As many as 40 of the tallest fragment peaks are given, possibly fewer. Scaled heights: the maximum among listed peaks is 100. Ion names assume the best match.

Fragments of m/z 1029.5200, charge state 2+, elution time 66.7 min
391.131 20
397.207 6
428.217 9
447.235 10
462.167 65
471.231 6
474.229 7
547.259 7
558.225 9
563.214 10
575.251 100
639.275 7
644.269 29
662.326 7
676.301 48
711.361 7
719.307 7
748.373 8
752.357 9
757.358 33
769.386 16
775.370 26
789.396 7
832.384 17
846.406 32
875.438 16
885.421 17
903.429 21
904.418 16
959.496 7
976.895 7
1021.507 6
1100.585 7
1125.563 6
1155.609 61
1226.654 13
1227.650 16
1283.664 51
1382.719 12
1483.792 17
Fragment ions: 391.131 = b3, 428.217 = internal-DQAI, 447.235 = y5, 462.167 = b4, 547.259 = a5, 558.225 = b5-NH3, 575.251 = b5, 676.301 = b6, 757.358 = b7-H2O, 775.370 = b7, 789.396 = y8, 832.384 = b8, 846.406 = y9, 875.438 = a9, 885.421 = b9-H2O, 903.429 = b9, 959.496 = y10, 1155.609 = y12, 1226.654 = y13, 1227.650 = y13 iso1, 1283.664 = y14, 1382.719 = b14, 1483.792 = y16
What it could be:
1) M[Oxidation]DQAITVGAPVIGLNDSGGAR - 99%
PTMs: oxidation on M1
Formula: C85H144N26O31S
Monoisotopic mass: 2057.0212 Da
Precursor error: +2.1 ppm
Backbone bonds with an ion: 12 of 20
Protein's organism: Homo sapiens
Termini: one end was not made by the enzyme
Residues whose order the peaks leave open: M1-Q3, P10-V11, N15-D16, S17-R21

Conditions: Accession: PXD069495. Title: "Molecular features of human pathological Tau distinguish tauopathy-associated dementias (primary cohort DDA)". The sample is from Homo sapiens. Recorded for this sample: material: cerebral cortex; clinical group: Alzheimer disease; extract: sarkosyl-insoluble fraction. Peptides were generated by digestion with trypsin. Acquisition instrument: timsTOF Pro.